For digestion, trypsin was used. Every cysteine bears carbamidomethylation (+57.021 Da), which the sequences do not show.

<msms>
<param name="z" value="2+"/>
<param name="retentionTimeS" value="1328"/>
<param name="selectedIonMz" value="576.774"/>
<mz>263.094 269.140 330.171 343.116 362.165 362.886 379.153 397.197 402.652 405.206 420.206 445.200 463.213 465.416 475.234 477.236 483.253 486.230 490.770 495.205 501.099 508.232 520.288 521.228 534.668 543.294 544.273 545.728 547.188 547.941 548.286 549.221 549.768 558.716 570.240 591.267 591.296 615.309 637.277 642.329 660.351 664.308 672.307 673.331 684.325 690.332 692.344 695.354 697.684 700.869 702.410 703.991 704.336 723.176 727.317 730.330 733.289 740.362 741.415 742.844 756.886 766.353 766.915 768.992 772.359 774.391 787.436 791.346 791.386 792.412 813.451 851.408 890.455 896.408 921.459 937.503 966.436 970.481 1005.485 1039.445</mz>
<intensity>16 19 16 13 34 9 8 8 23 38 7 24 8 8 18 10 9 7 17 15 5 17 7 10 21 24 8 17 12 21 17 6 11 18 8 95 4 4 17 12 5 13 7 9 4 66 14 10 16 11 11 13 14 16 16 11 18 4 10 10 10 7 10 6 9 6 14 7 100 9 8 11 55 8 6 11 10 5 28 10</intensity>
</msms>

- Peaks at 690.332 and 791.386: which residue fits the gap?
  Observed difference: 101.054. Matching residue: threonine (T). Residue mass: 101.048.

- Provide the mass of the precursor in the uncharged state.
  In daltons, 1151.533, from (m/z − 1.00728) × 2.

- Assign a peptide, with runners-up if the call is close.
  FDVTVADGGSGK 99%

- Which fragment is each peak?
  330.171 -> y4-H2O; 362.165 -> b3; 405.206 -> y5; 445.200 -> b4-H2O; 463.213 -> b4; 544.273 -> b5-H2O; 591.267 -> y7; 615.309 -> b6-H2O; 690.332 -> y8; 730.330 -> b7-H2O; 791.386 -> y9; 890.455 -> y10; 1005.485 -> y11

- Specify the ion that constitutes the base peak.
  m/z 791.386, ion y9, the last 9 residues (TVADGGSGK), charge 1+.

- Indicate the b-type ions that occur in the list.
  b3 and b4.

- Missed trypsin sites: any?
  None were missed.

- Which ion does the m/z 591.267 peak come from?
  You are looking at y7 at m/z 591.267, which corresponds to the last 7 residues (ADGGSGK), charge 1+.